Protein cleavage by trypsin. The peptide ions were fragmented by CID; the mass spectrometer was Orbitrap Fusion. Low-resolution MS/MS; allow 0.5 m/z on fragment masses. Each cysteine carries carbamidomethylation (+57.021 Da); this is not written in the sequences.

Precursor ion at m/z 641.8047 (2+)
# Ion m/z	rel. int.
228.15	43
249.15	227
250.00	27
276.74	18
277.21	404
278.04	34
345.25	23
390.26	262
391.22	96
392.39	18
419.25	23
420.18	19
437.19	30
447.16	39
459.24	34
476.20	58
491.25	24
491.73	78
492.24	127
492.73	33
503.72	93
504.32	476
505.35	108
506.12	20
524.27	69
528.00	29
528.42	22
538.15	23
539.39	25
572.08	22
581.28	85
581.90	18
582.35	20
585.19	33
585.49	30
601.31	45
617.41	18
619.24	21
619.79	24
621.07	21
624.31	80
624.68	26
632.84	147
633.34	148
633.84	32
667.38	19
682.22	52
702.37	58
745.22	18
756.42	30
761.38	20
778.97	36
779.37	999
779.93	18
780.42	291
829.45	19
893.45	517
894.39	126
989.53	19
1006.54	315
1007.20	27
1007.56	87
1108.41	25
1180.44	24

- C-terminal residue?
  Arginine, R.

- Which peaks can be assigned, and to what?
  y7 779.37
y8 893.45
b4 504.32
b2 277.21
y9 1006.54
b3 390.26
a2 249.15
precursor-H2O^2 632.84
y8+i 894.39
b4+i 505.35
b3+i 391.22
y9^2 503.72
y5 581.28
y4 524.27
b6 702.37
b5 601.31
y10^2 585.49
y3 437.19
b10 1108.41
y3-H2O 419.25
y7-H2O 761.38
b8-NH3 829.45

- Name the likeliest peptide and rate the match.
  IYLNPTGSM[+15.9949]DR
Est. probability: 0.99

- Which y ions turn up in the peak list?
  y3, y4, y5, y7, y8, y9 and y10.

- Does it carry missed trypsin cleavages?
  No, none.

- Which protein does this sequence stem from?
  PSI domain-containing protein (AB1Y20_002843, A0AB34JA34), residues 805 to 815.